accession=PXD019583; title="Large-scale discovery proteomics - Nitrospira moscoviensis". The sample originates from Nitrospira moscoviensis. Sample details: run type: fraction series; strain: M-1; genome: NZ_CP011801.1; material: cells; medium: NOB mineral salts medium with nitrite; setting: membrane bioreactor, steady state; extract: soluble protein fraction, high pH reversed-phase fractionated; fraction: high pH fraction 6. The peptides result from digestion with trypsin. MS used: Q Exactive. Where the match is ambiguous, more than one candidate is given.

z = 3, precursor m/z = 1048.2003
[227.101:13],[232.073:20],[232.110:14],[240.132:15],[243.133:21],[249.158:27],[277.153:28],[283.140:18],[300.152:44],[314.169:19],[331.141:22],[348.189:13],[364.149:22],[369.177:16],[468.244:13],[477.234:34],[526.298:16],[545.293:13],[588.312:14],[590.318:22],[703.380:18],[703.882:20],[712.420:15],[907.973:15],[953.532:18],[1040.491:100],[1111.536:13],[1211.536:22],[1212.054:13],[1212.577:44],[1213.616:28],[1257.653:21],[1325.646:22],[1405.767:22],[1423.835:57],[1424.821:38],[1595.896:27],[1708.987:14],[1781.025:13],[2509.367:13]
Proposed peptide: AEVAC[Carbamidomethyl]VTC[Carbamidomethyl]GQTGEAITAPLFLGKLEHEIK
Est. probability: 0.60
Measured neutral mass: 3141.579 Da
Matched peaks:
[227.101:13] = ?,[232.073:20] = ?,[232.110:14] = ?,[240.132:15] = ?,[243.133:21] = ?,[249.158:27] = ?,[277.153:28] = ?,[283.140:18] = ?,[300.152:44] = b3,[314.169:19] = int. EAI,[331.141:22] = int. VAC[Carbamidomethyl],[348.189:13] = ?,[364.149:22] = ?,[369.177:16] = ?,[468.244:13] = ?,[477.234:34] = ?,[526.298:16] = y4,[545.293:13] = ?,[588.312:14] = ?,[590.318:22] = ?,[703.380:18] = ?,[703.882:20] = ?,[712.420:15] = y12 2+,[907.973:15] = ?,[953.532:18] = y8,[1040.491:100] = ?,[1111.536:13] = ?,[1211.536:22] = ?,[1212.054:13] = ?,[1212.577:44] = ?,[1213.616:28] = ?,[1257.653:21] = ?,[1325.646:22] = ?,[1405.767:22] = ?,[1423.835:57] = y12,[1424.821:38] = ?,[1595.896:27] = y14,[1708.987:14] = y15,[1781.025:13] = ?,[2509.367:13] = ?